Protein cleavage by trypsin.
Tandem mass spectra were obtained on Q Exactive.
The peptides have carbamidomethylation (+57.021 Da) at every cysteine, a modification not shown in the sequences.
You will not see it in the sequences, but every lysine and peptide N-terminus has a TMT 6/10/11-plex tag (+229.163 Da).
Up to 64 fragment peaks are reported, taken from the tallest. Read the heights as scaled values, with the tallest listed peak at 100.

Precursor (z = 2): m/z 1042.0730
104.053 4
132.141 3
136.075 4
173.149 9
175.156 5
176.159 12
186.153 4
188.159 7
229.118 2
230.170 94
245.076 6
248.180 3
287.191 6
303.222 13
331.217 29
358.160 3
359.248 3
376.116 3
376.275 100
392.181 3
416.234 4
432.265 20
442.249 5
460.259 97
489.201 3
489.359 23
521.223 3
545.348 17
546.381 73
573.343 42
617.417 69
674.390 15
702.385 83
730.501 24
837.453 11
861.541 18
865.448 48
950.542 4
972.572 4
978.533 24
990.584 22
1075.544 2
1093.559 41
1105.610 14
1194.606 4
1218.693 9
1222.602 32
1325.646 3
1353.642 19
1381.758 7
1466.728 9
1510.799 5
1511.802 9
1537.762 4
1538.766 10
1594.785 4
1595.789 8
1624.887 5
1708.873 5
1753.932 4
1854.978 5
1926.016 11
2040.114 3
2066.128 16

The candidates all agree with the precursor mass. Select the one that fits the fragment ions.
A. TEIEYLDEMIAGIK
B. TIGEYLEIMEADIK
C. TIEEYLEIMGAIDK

A fits best. Matches among the b and y ions: 23 for A, 4 for B and 10 for C.

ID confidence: 0.99
Peaks accounted for: [(376.275, "y_1"), (489.359, "y_2"), (546.381, "y_3"), (617.417, "y_4"), (730.501, "y_5"), (861.541, "y_6"), (990.584, "y_7"), (1105.610, "y_8"), (1218.693, "y_9"), (1381.758, "y_10"), (1510.799, "y_11"), (331.217, "b_1"), (460.259, "b_2"), (573.343, "b_3"), (702.385, "b_4"), (865.448, "b_5"), (978.533, "b_6"), (1093.559, "b_7"), (1222.602, "b_8"), (1353.642, "b_9"), (1466.728, "b_10"), (1537.762, "b_11"), (1594.785, "b_12"), (359.248, "y_1-NH3"), (972.572, "y_7-H2O"), (442.249, "b_2-H2O"), (1075.544, "b_7-H2O"), (303.222, "a_1"), (432.265, "a_2"), (545.348, "a_3"), (674.390, "a_4"), (837.453, "a_5"), (950.542, "a_6"), (1194.606, "a_8"), (1325.646, "a_9"), (229.118, "int(LD)"), (245.076, "int(DE)"), (358.160, "int(LDE)"), (376.116, "int(DEM)"), (392.181, "int(YLD)"), (489.201, "int(LDEM)"), (521.223, "int(EYLD)"), (104.053, "Imm-M"), (136.075, "Imm-Y"), (230.170, "tag ion")]